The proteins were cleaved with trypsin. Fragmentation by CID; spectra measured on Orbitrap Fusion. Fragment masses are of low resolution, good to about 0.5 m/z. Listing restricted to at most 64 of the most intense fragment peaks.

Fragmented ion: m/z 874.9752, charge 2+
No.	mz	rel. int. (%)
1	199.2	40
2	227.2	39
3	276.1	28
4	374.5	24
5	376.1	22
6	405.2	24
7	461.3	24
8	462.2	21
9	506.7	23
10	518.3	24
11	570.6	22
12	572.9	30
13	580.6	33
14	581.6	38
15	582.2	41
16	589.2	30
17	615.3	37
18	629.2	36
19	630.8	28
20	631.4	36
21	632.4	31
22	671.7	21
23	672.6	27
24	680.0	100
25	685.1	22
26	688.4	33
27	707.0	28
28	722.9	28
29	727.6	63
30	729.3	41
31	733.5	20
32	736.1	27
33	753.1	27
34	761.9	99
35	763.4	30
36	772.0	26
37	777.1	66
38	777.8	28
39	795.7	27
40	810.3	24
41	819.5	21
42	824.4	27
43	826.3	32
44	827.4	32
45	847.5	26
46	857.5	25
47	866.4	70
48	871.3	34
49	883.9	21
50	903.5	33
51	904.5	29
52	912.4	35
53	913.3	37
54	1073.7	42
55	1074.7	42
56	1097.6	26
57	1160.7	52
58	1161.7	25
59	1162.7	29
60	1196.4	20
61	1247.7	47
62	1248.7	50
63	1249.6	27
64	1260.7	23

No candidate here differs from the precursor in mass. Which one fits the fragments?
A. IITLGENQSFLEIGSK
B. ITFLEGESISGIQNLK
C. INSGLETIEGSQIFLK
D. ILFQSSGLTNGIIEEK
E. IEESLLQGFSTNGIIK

Candidate D.

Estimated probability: 0.99
Annotated peaks:
y14^2	761.9
y11	1160.7
y12	1247.7
y10	1073.7
a2	199.2
b2	227.2
y5	631.4
y8	903.5
y6	688.4
b5	589.2
y2	276.1
y14-18^2	753.1
y11+i	1161.7
y4	518.3
y3	405.2
b7	733.5